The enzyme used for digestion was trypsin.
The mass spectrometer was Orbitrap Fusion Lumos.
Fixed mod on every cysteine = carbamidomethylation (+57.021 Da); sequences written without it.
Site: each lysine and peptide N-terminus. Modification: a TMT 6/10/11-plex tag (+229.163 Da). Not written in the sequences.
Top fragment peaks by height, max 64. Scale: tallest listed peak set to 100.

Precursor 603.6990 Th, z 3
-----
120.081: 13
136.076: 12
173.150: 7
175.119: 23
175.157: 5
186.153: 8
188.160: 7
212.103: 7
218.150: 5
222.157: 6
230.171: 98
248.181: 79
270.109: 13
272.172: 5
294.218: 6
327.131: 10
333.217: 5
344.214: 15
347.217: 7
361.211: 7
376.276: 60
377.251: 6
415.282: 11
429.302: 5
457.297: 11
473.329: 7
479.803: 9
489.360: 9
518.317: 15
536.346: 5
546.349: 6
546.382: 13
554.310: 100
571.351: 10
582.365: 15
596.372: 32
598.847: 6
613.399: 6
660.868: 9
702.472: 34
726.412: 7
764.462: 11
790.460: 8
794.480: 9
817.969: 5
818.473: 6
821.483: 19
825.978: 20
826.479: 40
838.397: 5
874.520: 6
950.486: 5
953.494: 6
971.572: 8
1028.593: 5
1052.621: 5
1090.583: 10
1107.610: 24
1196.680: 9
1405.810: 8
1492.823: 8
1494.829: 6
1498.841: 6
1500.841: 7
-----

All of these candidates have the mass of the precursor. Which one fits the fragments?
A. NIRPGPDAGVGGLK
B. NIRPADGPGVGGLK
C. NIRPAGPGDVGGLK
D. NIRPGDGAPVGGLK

Chosen: C (NIRPAGPGDVGGLK). The b and y ions that match come to 12 for A, 13 for B, 15 for C and 12 for D.

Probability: 99%
Peak annotations:
212.103: int. GPG
230.171: intact tag
270.109: int. PGD
327.131: int. GPGD
344.214: b1
347.217: b4-NH3(2+)
376.276: y1
429.302: a2
457.297: b2
489.360: y2
546.382: y3
554.310: b9(2+)
596.372: b3-NH3
598.847: y11(2+)
613.399: b3
660.868: b12(2+)
702.472: y5
764.462: b5-NH3
821.483: b6-NH3
874.520: y7
971.572: y8
1028.593: y9
1090.583: b9-NH3
1107.610: b9
1196.680: y11